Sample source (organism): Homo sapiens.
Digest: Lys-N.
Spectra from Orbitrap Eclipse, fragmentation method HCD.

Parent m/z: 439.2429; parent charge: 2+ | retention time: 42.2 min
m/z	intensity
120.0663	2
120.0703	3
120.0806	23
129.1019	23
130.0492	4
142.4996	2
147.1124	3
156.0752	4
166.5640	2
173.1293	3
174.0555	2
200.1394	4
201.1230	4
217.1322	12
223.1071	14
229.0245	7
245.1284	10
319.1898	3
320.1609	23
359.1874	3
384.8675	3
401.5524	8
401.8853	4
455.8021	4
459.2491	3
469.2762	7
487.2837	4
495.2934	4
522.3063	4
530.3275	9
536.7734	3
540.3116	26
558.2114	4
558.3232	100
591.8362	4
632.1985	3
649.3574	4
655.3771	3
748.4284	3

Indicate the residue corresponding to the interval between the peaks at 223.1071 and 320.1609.
The gap is 97.0538, which matches proline (P), residue mass 97.0528.

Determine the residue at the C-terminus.
Glycine, G.

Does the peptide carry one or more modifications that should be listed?
No, none.

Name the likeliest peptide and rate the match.
KATVSAPFG
Certainty: 0.99
Could also be: n/a

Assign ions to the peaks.
imm F: 120.0806
TV-CO internal: 173.1293
b(2)+: 200.1394
TV internal: 201.1230
PF-CO internal: 217.1322
y(2)+: 223.1071
PF internal: 245.1284
b(7)-H2O++: 319.1898
y(3)+: 320.1609
b(5)-H2O+: 469.2762
b(5)+: 487.2837
a(6)+: 530.3275
b(6)-H2O+: 540.3116
b(6)+: 558.3232
b(7)+: 655.3771

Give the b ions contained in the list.
b2, b5, b6 and b7.